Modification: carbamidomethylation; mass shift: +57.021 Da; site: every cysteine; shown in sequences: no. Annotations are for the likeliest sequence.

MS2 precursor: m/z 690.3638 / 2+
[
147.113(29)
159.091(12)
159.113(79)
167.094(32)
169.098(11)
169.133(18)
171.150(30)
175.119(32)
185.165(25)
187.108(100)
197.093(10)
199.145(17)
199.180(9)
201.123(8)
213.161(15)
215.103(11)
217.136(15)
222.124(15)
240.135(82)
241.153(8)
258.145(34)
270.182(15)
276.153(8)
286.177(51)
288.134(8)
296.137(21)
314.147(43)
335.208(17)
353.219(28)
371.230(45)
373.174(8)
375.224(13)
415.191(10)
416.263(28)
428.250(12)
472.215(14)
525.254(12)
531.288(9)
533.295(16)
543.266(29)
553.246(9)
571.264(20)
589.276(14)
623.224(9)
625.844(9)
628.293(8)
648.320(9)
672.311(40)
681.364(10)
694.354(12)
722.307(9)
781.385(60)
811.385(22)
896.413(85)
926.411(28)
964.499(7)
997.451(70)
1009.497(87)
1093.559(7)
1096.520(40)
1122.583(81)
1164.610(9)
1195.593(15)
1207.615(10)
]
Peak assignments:
* 175.119 = y1
* 240.135 = b2-H2O
* 258.145 = b2
* 353.219 = b3-H2O
* 371.230 = b3
* 416.263 = y3
* 531.288 = y4
* 625.844 = y10++
* 681.364 = prec-H2O++
* 694.354 = y5
* 781.385 = y6
* 896.413 = y7
* 1009.497 = y8
* 1122.583 = y9
Candidates:
1. EKLLDSYDLQR (prob. 99%)
Mods: none | Precursor error: +2.8 ppm | Matched intensity: 36% | Backbone bonds with an ion: 9 of 10 | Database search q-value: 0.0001 | Measured neutral mass: 1378.713 Da | Stretches of unproven order: L9-Q10

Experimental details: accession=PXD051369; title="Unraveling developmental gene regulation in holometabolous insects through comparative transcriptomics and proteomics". The sample analysed here came from Bombyx mori. Sample details: material: whole animal; time: pupa, day 3 post-pupation; stage: pupa. The enzyme used for digestion was trypsin. Tandem mass spectra were obtained on Orbitrap Exploris 480 by means of HCD fragmentation.